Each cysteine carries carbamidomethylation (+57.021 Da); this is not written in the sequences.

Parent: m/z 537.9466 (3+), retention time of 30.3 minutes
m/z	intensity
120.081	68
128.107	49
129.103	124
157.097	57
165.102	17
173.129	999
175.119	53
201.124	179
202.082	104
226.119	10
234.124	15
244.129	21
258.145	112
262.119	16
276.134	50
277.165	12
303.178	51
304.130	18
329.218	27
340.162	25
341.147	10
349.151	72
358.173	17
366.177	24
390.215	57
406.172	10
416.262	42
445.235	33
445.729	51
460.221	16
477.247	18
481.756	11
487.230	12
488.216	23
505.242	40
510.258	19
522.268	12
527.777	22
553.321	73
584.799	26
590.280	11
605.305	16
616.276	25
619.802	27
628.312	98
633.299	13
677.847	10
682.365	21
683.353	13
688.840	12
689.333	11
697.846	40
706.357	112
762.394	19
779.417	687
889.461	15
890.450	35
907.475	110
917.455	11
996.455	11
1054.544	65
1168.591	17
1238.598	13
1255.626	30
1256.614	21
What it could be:
* SIGVSNFQPEHIQR | high, 99%
Modified residues: none; Elemental formula: C70H110N22O22; Calculated monoisotopic mass: 1610.8165 Da; Precursor error: +0.9 ppm; Share of listed intensity explained: 90%; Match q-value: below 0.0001; Precursor neutral mass: 1610.818 Da
Matched peaks: y1 = 175.119, y2 = 303.178, y3 = 416.262, y4 = 553.321, y4^2 = 277.165, y5 = 682.365, y6 = 779.417, y6^2 = 390.215, y7 = 907.475, y8 = 1054.544, y8^2 = 527.777, y9 = 1168.591, y9^2 = 584.799, y10 = 1255.626, y10^2 = 628.312, y11^2 = 677.847, y12^2 = 706.357, b2 = 201.124, b3 = 258.145, y6-17 = 762.394, y7-18 = 889.461, y7-17 = 890.450, y7-18^2 = 445.235, y7-17^2 = 445.729, y10-17 = 1238.598, y10-17^2 = 619.802, y12-17^2 = 697.846, b11-17^2 = 590.280, a2 = 173.129, int. GV-28 = 129.103, int. GV = 157.097, int. SN = 202.082, int. QP = 226.119, int. NF-28 = 234.124, int. GVS = 244.129, int. NF = 262.119, int. FQ = 276.134, int. SNF = 349.151, int. GVSN = 358.173, int. PEHI = 477.247, int. NFQP = 487.230, int. PEHIQ = 605.305, imm(F) = 120.081, y10 isotope = 1256.614

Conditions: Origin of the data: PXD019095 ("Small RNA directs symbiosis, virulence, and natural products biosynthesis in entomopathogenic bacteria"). Material from Photorhabdus laumondii was analysed. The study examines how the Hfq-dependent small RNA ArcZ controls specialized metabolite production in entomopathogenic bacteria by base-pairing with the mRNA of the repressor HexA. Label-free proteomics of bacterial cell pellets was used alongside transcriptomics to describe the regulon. Proteolysis was carried out with trypsin. Spectrometer: Q Exactive.